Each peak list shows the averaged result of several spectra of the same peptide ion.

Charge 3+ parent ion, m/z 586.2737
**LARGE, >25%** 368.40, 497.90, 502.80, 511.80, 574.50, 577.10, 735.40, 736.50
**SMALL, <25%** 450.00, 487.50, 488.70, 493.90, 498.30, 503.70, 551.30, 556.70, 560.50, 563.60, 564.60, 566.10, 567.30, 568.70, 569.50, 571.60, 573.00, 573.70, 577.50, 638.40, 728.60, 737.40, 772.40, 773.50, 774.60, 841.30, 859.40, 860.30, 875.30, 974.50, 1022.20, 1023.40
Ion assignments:
| m/z | ion |
|---|---|
| 638.40 | y5 |
| 735.40 | y6 +P |
| 368.40 | y6(2+) |
| 450.00 | y7(2+) +Y |
| 772.40 | b6 |
| 859.40 | b7 +S |
| 1022.20 | b8 +Y |
| 511.80 | b8(2+) |
| 560.50 | b9(2+) +P |
| 841.30 | b7-H2O |
| 502.80 | b8-H2O(2+) |
| 551.30 | b9-H2O(2+) |
| 736.50 | y6+i |
| 860.30 | b7+i |
Peptide matches:
#1 YDKDYSSYPYQTVK, probability 90%
Calculated mass: 1755.7992 Da | Source protein: Vitamin B12 transporter BtuB (btuB, P06129)

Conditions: Species: Escherichia coli. Ion dissociation was performed by CID. Low-resolution MS/MS; allow 0.5 m/z on fragment masses.